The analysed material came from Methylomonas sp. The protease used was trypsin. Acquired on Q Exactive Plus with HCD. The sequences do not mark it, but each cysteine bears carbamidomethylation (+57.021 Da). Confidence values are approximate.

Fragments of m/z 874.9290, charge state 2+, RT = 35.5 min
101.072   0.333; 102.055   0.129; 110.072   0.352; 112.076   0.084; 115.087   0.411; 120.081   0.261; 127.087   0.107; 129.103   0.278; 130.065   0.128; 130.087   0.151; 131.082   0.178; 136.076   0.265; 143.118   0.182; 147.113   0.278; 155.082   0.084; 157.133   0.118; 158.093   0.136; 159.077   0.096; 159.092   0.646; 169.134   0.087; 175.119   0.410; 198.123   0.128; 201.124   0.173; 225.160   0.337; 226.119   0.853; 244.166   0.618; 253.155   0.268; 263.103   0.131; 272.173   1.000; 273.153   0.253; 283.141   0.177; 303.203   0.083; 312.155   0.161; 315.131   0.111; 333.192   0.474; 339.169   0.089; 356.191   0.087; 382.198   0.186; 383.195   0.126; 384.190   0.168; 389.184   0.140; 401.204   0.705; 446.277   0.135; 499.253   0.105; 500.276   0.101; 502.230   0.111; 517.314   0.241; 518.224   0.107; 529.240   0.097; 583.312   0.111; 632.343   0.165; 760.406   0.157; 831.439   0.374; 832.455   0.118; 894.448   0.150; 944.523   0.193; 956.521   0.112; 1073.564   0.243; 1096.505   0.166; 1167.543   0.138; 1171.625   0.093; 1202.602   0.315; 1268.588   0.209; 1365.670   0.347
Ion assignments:
ion	m/z
Imm-W	159.092
y2	333.192
y7	831.439
y11	1365.670
Imm-Q	101.072
y10	1202.602
y1-H2O	129.103
y1	147.113
Imm-Y	136.076
y9	1073.564
y4	517.314
y8	944.523
a2	131.082
int. GPQ	283.141
b4	384.190
y5	632.343
y6	760.406
y1-NH3	130.087
int. PQY	389.184
y3	446.277
Imm-E	102.055
int. AQD	315.131
int. PQYE	518.224
b5-H2O	529.240
b2	159.077
a4	356.191
Proposed peptides:
1. TGPQYEEIAQDALWK (99%)
Modified residues: none; Formula: C79H117N19O26; Error: +1.0 ppm; Matched intensity: 40%; Bonds covered: 12 of 14; Precursor neutral mass: 1747.843 Da; Order not shown by the fragments: T1-G2, P3-Q4